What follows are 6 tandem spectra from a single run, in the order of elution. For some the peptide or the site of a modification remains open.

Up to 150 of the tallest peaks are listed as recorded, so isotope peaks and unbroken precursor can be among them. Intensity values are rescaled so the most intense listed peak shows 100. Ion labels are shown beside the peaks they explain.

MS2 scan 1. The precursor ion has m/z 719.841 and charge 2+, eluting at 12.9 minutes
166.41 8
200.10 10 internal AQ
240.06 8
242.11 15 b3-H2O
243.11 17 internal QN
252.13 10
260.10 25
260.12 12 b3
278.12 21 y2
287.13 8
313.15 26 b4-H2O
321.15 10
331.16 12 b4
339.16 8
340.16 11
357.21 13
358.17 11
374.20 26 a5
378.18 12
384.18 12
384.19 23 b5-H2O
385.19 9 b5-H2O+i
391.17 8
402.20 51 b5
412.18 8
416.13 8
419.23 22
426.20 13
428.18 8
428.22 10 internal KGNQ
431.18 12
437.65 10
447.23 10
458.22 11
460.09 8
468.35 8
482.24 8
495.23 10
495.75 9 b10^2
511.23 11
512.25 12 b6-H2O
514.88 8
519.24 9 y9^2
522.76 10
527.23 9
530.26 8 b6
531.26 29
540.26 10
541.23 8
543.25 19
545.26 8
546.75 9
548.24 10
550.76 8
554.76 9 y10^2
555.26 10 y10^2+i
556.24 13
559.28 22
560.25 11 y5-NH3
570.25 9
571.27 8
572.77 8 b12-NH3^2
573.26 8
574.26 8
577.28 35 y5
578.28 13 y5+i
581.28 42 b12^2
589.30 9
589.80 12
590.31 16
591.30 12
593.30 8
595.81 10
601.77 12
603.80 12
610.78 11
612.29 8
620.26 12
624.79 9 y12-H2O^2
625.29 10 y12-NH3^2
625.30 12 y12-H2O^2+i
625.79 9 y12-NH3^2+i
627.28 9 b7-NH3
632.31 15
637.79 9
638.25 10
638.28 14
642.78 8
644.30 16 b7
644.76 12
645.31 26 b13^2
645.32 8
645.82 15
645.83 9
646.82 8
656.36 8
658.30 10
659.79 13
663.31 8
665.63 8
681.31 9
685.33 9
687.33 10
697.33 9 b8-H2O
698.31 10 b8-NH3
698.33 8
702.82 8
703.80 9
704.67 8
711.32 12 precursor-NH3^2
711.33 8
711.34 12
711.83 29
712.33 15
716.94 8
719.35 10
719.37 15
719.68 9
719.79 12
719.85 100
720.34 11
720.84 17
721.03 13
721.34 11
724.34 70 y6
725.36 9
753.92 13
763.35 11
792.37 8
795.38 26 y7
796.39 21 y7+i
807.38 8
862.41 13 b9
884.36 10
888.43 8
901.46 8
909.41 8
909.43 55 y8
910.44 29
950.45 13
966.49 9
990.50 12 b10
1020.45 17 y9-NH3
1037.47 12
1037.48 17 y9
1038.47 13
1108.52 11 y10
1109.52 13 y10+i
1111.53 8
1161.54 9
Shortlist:
1) ATSAAQNAFKGNQM, probability 99%
Mods: none; Share of listed intensity explained: 38%; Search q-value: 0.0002; Species: Mus musculus; Residues whose order the peaks leave open: A1-S3, G11-N12

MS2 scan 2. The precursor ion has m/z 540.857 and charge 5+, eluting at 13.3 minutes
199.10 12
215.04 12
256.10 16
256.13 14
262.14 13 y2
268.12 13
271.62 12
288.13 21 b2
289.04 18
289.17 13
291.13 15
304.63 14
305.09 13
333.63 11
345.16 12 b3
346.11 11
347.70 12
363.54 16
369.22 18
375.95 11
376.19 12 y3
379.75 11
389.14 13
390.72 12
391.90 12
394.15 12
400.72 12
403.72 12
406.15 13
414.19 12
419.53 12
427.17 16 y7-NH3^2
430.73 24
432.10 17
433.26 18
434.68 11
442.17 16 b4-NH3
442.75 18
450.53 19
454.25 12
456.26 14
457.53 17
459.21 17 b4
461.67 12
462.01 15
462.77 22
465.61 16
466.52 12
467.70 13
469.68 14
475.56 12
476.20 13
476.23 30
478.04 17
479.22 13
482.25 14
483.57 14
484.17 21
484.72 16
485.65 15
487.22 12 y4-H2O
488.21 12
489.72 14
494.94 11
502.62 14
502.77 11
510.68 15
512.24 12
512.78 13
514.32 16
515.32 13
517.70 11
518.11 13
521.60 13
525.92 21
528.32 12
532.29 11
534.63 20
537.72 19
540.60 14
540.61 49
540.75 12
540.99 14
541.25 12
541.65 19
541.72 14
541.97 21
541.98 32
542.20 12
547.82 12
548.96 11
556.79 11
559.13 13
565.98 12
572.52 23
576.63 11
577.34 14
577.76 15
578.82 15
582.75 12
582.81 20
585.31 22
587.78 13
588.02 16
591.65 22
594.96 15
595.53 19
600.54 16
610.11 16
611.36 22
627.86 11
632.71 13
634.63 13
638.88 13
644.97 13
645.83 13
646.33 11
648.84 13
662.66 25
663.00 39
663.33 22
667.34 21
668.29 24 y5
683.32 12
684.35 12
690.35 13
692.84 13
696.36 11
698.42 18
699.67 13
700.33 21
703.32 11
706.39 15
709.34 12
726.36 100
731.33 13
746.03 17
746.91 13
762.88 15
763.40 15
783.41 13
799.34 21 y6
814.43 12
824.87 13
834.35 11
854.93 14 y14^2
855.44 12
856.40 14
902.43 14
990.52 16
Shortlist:
1) TWGNQEFEQSKRKNPAMYENDK, probability 90%
Mods: none; Share of listed intensity explained: 8%; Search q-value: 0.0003; Species: Mus musculus; Residues whose order the peaks leave open: T1-W2, Q5-E8, Q9-A16, Y18-E19, D21-K22

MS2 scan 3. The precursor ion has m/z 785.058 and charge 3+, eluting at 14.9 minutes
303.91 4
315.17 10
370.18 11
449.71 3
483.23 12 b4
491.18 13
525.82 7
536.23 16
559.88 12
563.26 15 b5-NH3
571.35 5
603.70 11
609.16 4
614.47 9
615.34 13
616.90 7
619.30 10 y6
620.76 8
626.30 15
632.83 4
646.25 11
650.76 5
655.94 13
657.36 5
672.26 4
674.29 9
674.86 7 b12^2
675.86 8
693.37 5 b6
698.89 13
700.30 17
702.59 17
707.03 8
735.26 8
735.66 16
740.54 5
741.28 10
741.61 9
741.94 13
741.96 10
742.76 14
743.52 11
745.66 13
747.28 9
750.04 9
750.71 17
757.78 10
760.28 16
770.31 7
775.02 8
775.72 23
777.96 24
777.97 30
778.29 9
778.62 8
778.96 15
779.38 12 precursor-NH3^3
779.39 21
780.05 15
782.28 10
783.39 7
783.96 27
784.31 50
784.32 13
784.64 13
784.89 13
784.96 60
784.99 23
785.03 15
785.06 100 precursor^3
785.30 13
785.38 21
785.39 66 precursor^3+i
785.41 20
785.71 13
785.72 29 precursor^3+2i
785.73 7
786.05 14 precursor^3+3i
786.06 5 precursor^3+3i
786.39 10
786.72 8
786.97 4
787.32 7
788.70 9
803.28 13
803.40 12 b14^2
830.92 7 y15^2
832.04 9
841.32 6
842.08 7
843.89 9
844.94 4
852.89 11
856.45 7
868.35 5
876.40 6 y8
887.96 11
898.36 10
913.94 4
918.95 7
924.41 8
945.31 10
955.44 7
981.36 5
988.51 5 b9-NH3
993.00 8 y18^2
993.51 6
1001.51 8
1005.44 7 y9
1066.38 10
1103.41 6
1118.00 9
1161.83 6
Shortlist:
1) (-17.03)-QEKNPLPSKETIEQEKQAGES, probability 90%
Mods: cyclisation to pyroglutamate on the N-terminus; Share of listed intensity explained: 22%; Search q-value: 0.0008; Species: Mus musculus; Residues whose order the peaks leave open: Q1-K3, P5-L6, P7-I12, K16-S21

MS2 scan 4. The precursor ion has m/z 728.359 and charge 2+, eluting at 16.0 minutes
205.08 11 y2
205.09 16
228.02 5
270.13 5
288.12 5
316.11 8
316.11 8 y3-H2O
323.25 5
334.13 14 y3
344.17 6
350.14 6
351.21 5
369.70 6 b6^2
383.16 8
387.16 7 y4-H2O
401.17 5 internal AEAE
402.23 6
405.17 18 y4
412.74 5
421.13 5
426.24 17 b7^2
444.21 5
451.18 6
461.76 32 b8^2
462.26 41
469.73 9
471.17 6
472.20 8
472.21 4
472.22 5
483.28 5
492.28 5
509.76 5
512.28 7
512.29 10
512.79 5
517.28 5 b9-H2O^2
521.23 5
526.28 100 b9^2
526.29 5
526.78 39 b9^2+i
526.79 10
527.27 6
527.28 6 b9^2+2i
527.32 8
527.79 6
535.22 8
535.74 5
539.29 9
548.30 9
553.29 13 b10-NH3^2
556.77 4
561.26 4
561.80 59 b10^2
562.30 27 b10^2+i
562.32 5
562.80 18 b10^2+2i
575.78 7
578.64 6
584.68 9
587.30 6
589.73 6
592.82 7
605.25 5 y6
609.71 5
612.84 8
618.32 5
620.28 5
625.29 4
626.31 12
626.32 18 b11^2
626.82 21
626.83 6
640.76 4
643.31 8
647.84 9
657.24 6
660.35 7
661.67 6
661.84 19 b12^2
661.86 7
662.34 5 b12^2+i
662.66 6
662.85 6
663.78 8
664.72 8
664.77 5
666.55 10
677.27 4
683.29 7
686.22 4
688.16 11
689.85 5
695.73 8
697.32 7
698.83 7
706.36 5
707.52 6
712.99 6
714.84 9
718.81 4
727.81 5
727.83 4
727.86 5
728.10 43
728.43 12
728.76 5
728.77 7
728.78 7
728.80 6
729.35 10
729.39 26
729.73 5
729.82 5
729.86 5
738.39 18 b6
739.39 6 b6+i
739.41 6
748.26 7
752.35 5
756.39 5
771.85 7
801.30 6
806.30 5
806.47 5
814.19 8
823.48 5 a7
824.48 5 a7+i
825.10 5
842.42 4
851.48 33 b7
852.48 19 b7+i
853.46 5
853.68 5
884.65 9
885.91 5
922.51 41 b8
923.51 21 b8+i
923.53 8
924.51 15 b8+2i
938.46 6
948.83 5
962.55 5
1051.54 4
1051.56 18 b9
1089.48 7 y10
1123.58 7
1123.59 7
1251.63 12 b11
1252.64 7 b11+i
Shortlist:
1) RPLNEQIAEAEAD, probability 99%
Mods: none; Share of listed intensity explained: 43%; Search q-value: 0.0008; Species: Mus musculus; Residues whose order the peaks leave open: R1-L3, N4-Q6

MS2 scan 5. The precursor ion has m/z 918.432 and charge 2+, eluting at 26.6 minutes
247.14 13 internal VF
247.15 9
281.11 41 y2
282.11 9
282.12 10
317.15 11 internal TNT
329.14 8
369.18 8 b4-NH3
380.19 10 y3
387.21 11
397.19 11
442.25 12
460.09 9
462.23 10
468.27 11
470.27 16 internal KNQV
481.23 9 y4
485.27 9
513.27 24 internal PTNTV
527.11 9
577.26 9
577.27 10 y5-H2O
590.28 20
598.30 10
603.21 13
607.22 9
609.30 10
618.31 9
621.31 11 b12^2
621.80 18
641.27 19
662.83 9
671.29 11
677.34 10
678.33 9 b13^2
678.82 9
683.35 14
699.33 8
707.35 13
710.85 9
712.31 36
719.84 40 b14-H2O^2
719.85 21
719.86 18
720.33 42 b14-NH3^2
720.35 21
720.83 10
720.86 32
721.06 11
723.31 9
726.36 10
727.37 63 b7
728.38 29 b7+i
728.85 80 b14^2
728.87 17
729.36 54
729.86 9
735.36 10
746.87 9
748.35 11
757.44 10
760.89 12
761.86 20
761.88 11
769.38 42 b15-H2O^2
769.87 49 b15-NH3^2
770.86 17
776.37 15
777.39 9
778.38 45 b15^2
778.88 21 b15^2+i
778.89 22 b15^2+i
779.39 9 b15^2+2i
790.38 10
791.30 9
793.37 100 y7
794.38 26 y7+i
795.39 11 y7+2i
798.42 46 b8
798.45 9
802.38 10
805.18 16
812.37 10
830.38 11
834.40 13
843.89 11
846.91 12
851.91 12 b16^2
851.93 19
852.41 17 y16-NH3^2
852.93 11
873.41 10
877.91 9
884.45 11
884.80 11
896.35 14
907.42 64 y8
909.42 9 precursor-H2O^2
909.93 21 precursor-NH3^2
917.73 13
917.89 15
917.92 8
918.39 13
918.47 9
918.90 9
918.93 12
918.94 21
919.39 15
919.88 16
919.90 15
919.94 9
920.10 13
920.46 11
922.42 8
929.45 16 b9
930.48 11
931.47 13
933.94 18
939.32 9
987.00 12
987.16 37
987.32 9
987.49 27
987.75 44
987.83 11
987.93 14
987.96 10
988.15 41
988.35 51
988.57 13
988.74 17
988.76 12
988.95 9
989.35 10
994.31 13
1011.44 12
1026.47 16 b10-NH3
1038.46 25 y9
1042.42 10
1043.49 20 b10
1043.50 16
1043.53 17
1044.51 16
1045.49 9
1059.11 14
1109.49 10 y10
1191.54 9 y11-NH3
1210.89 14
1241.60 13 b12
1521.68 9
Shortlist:
1) DAAKNQVAMNPTNTVFD, probability 99%
Mods: none; Share of listed intensity explained: 39%; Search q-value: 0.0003; Species: Mus musculus; Residues whose order the peaks leave open: D1-V7, P11-T12

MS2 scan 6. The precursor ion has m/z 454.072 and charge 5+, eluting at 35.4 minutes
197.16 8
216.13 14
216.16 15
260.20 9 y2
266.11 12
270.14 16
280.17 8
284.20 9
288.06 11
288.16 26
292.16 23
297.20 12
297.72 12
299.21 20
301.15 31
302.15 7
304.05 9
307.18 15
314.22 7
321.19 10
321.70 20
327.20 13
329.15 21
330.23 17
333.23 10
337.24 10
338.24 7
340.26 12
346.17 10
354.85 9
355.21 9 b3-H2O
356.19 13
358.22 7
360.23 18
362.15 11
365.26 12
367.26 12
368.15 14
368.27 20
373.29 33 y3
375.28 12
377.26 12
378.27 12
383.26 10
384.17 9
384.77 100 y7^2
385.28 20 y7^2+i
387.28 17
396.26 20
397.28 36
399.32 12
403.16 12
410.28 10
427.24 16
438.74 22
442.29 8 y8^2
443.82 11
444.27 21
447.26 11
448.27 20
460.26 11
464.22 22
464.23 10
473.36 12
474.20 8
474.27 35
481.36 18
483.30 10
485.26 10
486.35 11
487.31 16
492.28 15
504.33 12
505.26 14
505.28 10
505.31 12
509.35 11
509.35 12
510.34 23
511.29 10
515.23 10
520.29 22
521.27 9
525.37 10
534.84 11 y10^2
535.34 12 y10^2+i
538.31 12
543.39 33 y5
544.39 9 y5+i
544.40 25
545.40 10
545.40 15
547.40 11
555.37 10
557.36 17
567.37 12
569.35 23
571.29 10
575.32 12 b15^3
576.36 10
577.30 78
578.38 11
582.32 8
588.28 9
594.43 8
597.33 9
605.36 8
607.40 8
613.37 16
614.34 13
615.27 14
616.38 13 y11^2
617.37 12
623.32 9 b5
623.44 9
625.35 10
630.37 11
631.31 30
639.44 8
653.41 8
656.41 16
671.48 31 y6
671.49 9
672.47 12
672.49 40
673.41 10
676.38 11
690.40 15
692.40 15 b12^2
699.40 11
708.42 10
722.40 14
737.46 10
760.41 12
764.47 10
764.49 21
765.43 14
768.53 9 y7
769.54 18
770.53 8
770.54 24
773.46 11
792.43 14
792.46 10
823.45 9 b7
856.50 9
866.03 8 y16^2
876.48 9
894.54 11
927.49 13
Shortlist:
1) MKLYSLSVLYKGDPKAVLLK, probability 70%
2) other, probability 30%

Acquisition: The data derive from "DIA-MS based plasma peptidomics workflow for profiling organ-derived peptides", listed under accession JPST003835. Sample from Mus musculus. Endogenous peptide extraction from mouse plasma (6 µL equivalent) and organs (400 µg equivalent); timsTOF HT LC-MS with DDA and DIA acquisition; some liver DDA runs compare precursor charge ranges 1-5 and 2-5. These are peptides measured without any protease digest. Spectra from timsTOF HT.